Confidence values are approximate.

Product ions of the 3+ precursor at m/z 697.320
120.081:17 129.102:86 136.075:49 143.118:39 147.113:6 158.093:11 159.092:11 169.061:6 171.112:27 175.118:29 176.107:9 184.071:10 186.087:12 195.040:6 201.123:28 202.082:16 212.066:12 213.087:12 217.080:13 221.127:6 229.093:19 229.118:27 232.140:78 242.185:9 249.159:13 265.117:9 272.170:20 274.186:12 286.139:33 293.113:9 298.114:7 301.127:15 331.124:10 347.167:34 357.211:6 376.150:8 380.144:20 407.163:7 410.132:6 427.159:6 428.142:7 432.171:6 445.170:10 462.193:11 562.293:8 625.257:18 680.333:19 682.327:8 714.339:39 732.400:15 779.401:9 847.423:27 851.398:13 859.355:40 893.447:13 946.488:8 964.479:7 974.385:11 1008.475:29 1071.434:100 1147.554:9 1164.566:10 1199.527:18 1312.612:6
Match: VANNSEYIKPDYAYDDGR, 0.99
PTMs: none
Chemical formula: C91H132N24O33
Calculated monoisotopic mass: 2088.9389 Da
Source protein: Conjugal transfer protein (pilX9, B1VJ54)
Protein positions: 204-221
Order not fixed by the main ion series: V1-A2, N3-Y7, Y12-A13
Fragment matches: 1071.434: y(9) | 232.140: y(2) | 136.075: imm. Y | 859.355: y(7) | 143.118: a(2) | 347.167: y(3) | 175.118: y(1) | 171.112: b(2) | 380.144: int. SEY | 229.093: int. NN | 1199.527: y(10) | 625.257: y(5) | 202.082: int. NS | 217.080: int. SE | 213.087: int. PD | 186.087: int. AN | 974.385: y(8) | 158.093: y(1)-NH3 | 462.193: y(4) | 331.124: int. NSE | 184.071: int. NS-H2O | 445.170: y(4)-NH3 | 242.185: int. IK | 293.113: int. EY | 265.117: int. EY-CO | 376.150: int. PDY | 1312.612: y(11)
Probably co-isolated: VEGVNNVYNEVR (2+), giving 229.118: b(2) | 274.186: y(2) | 286.139: b(3) | 680.333: y(5) | 779.401: y(6) | 893.447: y(7)

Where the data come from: The study's record names Candida albicans and Proteus mirabilis HI4320. Sample conditions: strain: HI4320; medium: KBM cell culture medium; treatment: none (unconditioned medium); time: 5 h. Digestion enzyme: trypsin. Measurements were performed with Q Exactive HF as the instrument.